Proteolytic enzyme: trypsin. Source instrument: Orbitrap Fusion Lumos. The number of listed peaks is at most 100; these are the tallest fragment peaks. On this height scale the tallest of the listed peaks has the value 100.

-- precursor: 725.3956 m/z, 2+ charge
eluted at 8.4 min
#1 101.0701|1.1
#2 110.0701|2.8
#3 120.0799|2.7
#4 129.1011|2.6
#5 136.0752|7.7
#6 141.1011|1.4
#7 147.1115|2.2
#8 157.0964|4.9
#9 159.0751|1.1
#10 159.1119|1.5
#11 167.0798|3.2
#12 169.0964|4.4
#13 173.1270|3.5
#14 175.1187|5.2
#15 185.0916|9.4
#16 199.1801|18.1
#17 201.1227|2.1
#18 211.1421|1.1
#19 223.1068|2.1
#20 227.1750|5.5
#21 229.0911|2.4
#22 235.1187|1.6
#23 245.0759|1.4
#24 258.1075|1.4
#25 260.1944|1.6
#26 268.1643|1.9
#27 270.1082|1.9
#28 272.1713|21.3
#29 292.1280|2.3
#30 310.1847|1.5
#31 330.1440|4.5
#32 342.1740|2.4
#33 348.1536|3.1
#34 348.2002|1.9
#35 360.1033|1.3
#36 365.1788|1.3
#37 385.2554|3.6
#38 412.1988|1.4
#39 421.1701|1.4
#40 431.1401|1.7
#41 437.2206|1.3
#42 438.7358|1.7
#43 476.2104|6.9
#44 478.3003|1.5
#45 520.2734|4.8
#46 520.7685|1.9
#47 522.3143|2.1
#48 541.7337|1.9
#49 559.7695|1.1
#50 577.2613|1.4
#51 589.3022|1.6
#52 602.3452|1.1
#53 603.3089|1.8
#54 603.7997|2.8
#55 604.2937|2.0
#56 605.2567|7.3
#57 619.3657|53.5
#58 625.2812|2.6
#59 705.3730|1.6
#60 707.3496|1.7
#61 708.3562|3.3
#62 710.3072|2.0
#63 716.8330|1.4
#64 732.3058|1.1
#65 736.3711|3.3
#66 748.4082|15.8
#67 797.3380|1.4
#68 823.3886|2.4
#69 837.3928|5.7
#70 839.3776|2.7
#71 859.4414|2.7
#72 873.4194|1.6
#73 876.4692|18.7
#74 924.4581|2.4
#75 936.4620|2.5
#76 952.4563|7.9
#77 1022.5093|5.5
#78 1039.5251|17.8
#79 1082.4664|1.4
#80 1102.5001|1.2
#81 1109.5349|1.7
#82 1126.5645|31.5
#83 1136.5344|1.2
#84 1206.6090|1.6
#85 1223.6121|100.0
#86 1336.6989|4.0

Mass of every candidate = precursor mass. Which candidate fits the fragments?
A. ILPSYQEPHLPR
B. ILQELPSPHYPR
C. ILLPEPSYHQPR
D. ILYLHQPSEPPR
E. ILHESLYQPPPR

The peptide is ILPSYQEPHLPR (A).

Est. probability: 99%
Ions assigned: imm. Q 101.07, imm. H 110.07, imm. Y 136.08, internal-PS-CO 157.10, internal-PS-H2O 167.08, y1 175.12, internal-PS 185.09, a2 199.18, internal-LP 211.14, b2 227.18, internal-PH 235.12, internal-QE 258.11, y2 272.17, internal-YQ 292.13, internal-PSY-H2O 330.14, internal-PSY 348.15, internal-PHL 348.20, y3 385.26, internal-YQE 421.17, y7++ 438.74, internal-PSYQ 476.21, y8++ 520.27, y4 522.31, y5-NH3 602.35, y10-H2O++ 603.31, y10-NH3++ 603.80, internal-PSYQE 605.26, y5 619.37, y6 748.41, y7-NH3 859.44, y7 876.47, y8-NH3 1022.51, y8 1039.53, y9-NH3 1109.53, y9 1126.56, y10 1223.61, y11 1336.70